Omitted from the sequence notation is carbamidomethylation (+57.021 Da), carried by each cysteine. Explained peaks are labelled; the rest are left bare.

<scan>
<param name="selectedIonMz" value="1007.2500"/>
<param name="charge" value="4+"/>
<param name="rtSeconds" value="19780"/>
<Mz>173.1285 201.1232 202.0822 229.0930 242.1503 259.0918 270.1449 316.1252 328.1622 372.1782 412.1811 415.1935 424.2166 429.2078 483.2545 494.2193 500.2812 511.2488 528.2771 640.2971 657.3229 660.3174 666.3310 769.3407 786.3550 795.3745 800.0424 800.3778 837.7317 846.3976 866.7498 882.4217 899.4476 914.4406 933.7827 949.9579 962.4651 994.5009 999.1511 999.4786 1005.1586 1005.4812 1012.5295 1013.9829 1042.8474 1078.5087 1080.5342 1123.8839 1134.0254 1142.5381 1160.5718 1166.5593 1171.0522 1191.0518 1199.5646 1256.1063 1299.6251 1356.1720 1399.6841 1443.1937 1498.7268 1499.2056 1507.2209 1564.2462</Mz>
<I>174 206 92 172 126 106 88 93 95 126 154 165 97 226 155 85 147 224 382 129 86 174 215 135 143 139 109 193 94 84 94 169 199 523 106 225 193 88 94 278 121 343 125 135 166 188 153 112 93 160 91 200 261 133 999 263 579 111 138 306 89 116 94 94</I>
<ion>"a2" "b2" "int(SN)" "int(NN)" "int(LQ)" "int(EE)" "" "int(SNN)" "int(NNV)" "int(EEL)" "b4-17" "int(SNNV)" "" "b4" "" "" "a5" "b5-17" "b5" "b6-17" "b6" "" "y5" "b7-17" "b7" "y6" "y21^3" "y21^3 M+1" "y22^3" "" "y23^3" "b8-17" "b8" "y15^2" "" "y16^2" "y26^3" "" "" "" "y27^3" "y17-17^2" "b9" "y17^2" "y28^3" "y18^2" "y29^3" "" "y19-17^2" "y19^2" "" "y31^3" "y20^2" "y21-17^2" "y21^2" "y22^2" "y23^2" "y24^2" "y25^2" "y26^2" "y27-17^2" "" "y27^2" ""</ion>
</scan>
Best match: LSNNVEELLQSSLSLGGQEQAPEHKQEQGVEHRQEP isolated at M+1 (confidence 90%)
Mods: none; Elemental formula: C168H270N52O63; Backbone bonds with an ion: 21 of 35; Protein: Acrosin-binding protein (ACRBP, Q8NEB7); Position in protein: 172-207; Protein's organism: Homo sapiens; Precursor neutral mass: 4024.971 Da (M+1 peak); Stretches of unproven order: L1-S2, P22-V30, H32-P36

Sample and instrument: Species of origin: Homo sapiens. Precursor fragmentation: HCD.